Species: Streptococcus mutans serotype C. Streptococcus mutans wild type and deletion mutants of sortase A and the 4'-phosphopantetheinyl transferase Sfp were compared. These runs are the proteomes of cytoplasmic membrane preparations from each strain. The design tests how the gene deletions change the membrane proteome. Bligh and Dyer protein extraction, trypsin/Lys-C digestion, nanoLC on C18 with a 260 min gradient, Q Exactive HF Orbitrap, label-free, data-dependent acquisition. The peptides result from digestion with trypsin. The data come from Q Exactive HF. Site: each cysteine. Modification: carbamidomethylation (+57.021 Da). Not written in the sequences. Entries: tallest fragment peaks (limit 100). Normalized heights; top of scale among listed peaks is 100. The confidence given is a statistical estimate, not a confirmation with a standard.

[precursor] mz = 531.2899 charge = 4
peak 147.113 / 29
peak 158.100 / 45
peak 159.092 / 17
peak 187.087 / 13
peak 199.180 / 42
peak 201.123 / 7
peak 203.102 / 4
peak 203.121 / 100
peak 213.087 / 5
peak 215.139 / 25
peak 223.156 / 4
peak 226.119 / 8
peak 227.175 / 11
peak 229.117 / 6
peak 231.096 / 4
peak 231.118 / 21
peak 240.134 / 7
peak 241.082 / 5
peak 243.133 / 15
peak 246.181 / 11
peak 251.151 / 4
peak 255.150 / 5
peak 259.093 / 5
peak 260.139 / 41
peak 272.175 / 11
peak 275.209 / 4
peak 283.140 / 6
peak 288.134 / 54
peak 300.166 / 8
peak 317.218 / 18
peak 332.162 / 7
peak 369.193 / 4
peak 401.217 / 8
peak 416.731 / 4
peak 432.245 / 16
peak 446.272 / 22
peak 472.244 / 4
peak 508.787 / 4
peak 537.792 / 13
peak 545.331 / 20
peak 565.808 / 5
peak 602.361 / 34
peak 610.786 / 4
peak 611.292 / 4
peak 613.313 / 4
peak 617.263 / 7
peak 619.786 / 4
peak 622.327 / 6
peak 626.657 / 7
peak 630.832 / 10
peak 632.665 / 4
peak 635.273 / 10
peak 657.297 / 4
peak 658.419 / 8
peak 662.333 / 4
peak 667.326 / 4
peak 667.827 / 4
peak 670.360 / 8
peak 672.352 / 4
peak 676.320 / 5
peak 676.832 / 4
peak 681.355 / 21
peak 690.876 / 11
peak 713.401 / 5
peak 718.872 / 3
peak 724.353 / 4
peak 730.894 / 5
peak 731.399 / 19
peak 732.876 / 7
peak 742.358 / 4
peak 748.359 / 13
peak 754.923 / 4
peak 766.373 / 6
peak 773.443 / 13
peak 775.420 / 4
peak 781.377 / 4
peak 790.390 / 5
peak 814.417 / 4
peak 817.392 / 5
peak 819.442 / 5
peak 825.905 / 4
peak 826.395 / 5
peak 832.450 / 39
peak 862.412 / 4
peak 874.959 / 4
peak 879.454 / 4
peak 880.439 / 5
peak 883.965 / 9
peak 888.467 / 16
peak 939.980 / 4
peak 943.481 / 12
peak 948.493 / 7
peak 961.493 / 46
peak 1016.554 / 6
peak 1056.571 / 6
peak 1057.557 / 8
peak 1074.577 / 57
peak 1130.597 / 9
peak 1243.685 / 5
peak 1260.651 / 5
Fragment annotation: 147.113 y1, 199.180 a2, 227.175 b2, 246.181 y2, 317.218 y3, 432.245 y4, 508.787 y9^2+, 545.331 y5, 565.808 y10^2+, 632.665 y16^3+, 658.419 y6, 670.360 y17^3+, 690.876 y12^2+, 724.353 b12-NH3^2+, 732.876 b12^2+, 754.923 y13^2+, 773.443 y7, 819.442 y14^2+, 874.959 y15-H2O^2+, 879.454 b7, 883.965 y15^2+, 888.467 y8, 939.980 y16-NH3^2+, 948.493 y16^2+, 1016.554 y9, 1130.597 y10, 1243.685 y11
First choice: ILEEEKHINKDDIIDAVK
Confidence: 99%
Chemical formula: C93H156N24O32
Error: -0.6 ppm
Intensity explained: 24%
Cleavages seen: 17 of 17
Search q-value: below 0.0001
Protein: Transcription termination/antitermination protein NusA (nusA, A0AAX1K075)
Organism: Streptococcus mutans
Measured neutral mass: 2121.130 Da
Residues whose order the peaks leave open: none
Probably co-isolated: MVTWLETEGVGNKK (3+), giving 231.118 b2, 275.209 y2, 332.162 b3, 446.272 y4, 602.361 y6, 731.399 y7, 832.450 y8, 961.493 y9, 1074.577 y10, 1260.651 y11